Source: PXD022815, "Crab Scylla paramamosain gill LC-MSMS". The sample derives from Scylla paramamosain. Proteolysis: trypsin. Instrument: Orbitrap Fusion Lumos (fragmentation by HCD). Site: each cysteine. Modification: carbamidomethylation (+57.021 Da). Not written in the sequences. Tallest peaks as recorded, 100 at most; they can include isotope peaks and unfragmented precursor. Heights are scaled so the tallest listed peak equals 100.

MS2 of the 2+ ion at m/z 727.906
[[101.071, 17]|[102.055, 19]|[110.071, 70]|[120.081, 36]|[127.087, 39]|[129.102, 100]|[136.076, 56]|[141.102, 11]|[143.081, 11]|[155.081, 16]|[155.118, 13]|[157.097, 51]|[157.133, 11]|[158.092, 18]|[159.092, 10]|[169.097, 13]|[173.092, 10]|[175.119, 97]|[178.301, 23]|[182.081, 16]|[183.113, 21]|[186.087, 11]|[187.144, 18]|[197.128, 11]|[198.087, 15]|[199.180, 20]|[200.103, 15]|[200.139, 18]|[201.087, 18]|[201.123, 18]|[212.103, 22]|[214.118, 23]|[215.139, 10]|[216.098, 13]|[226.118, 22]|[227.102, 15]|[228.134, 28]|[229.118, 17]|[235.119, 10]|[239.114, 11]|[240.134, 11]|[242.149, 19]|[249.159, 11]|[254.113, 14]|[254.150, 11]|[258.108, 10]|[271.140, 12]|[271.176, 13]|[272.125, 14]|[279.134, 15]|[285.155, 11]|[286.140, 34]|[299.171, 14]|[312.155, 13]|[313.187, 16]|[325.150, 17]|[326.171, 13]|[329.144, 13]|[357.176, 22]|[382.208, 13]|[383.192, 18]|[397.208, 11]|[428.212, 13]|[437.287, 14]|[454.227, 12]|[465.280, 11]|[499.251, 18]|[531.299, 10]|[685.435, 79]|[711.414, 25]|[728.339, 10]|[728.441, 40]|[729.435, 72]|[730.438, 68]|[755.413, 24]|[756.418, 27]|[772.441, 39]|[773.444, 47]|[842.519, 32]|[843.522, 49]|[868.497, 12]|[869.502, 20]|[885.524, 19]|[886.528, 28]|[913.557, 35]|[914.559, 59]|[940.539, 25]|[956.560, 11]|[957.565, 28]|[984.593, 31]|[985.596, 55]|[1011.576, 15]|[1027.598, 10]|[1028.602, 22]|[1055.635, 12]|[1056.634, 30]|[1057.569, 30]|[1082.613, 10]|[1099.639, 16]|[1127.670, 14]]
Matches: {"GVEAAAAIGAINAK(carb)R": "probable, 90%"}
PTMs: carbamylation on K14; Molecular formula: C61H107N21O20; Calculated monoisotopic mass: 1453.8001 Da; Cleavages seen: 9 of 14; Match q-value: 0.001; From protein: limulus clotting factor C (O3P69_007128, A0AAW0V3Y5); Residues: 123-137; Taxon: Scylla paramamosain; Stretches of unproven order: G1-V2, G9-I11, N12-K14
Ion assignments: [(102.055, "imm. E"), (129.102, "a2"), (157.097, "b2"), (158.092, "y1-NH3"), (175.119, "y1"), (214.118, "internal AAA"), (242.149, "internal AIG"), (254.113, "internal EAA-H2O"), (272.125, "internal EAA"), (285.155, "internal AAAA"), (286.140, "b3"), (299.171, "internal AIN"), (313.187, "internal AAIG"), (357.176, "b4"), (428.212, "b5"), (499.251, "b6"), (531.299, "y4"), (755.413, "y7-NH3"), (772.441, "y7"), (868.497, "y8-NH3"), (885.524, "y8"), (956.560, "y9"), (1027.598, "y10")]